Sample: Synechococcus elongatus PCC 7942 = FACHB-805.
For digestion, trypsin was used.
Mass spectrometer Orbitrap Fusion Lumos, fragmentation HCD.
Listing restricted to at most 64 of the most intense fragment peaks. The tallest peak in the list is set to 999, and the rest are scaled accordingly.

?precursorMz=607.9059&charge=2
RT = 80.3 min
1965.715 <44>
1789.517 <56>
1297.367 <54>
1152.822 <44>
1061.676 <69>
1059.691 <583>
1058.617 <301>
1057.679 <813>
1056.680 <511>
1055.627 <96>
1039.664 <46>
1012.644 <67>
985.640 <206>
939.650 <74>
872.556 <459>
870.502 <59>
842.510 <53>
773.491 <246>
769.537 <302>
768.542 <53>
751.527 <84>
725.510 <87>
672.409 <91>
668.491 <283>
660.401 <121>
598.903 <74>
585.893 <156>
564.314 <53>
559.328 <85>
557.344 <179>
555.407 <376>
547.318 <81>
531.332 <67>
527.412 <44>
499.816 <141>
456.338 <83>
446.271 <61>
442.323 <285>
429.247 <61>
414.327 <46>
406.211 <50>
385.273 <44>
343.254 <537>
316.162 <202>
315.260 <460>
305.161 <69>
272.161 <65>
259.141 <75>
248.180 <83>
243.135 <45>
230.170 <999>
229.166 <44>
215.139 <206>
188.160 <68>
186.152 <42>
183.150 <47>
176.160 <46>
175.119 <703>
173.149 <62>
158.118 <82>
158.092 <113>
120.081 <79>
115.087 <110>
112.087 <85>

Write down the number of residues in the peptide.
Residue count: 9.

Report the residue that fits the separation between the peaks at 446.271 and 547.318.
Here the gap is 101.047, a match for threonine (T) with its residue mass of 101.048.

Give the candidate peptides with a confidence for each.
- [TMT6plex]-IVILTIGTR (confidence 99%)

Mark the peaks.
175.119 → y1
446.271 → y4
547.318 → y5
660.401 → y6
773.491 → y7
872.556 → y8
343.254 → b1
442.323 → b2
555.407 → b3
668.491 → b4
769.537 → b5
939.650 → b7
158.092 → y1-NH3
259.141 → y2-NH3
316.162 → y3-NH3
429.247 → y4-NH3
751.527 → b5-H2O
315.260 → a1
414.327 → a2
527.412 → a3
598.903 → parent-H2O^2
215.139 → internal LT
272.161 → internal TIG
112.087 → imm(R-NH3)
230.170 → tag ion

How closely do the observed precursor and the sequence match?
With a calculated m/z of 607.9053, the error comes to +0.9 ppm.

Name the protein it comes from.
Glycosyltransferase family 28 N-terminal domain-containing protein (Synpcc7942_2034, Q31LK5), residues 3 to 11.

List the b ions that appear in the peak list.
b1, b2, b3, b4, b5 and b7.

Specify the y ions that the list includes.
y1, y4, y5, y6, y7 and y8.